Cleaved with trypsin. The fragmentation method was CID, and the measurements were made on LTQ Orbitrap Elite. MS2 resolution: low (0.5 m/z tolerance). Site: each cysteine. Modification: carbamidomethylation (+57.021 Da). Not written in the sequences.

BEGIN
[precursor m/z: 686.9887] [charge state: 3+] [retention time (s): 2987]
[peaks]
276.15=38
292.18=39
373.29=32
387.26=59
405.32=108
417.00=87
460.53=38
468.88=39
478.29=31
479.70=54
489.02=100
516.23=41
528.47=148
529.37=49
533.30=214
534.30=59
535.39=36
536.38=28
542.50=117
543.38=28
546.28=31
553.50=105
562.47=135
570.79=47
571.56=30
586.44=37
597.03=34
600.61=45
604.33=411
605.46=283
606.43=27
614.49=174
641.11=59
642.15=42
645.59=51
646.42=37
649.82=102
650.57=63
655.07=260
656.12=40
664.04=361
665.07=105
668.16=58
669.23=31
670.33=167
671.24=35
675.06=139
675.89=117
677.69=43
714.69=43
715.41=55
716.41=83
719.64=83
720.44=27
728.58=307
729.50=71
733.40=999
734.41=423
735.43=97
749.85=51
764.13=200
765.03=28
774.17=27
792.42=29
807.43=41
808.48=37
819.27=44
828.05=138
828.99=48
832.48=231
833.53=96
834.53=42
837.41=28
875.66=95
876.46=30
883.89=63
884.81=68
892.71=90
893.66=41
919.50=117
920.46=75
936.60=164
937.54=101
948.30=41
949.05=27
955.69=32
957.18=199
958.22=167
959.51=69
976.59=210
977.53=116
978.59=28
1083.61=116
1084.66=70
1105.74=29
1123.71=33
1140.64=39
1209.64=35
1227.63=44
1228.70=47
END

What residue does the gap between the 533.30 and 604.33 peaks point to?
The gap equals 71.03 and corresponds to alanine (A), which has a residue mass of 71.04.

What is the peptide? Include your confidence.
YKVSDVDEFGSVEAQEEK
Assignment confidence: 99%

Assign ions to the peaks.
y2	276.15
y3	405.32
y4	533.30
y5	604.33
y6	733.40
y7	832.48
y7++	417.00
y8	919.50
y9	976.59
y9++	489.02
b2	292.18
b4	478.29
b7	807.43
b8	936.60
b9	1083.61
b9++	542.50
b10	1140.64
b10++	570.79
b11	1227.63
b11++	614.49
b12++	664.04
b13++	728.58
b14++	764.13
b15++	828.05
b16++	892.71
b17++	957.18
y3-H2O	387.26
y6-H2O	715.41
y6-NH3	716.41
y10-H2O++	553.50
y16-H2O++	875.66
b3-H2O	373.29
b11-H2O	1209.64
b12-H2O++	655.07
y4 isotope	534.30
y6 isotope	734.41
y7 isotope	833.53
y8 isotope	920.46
b8 isotope	937.54
y9 isotope	977.53
b9 isotope	1084.66

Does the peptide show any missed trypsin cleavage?
It contains 1, located after K2.

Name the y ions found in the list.
y2, y3, y4, y5, y6, y7, y8 and y9.

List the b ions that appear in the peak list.
b2, b4, b7, b8, b9, b10, b11, b12, b13, b14, b15, b16 and b17.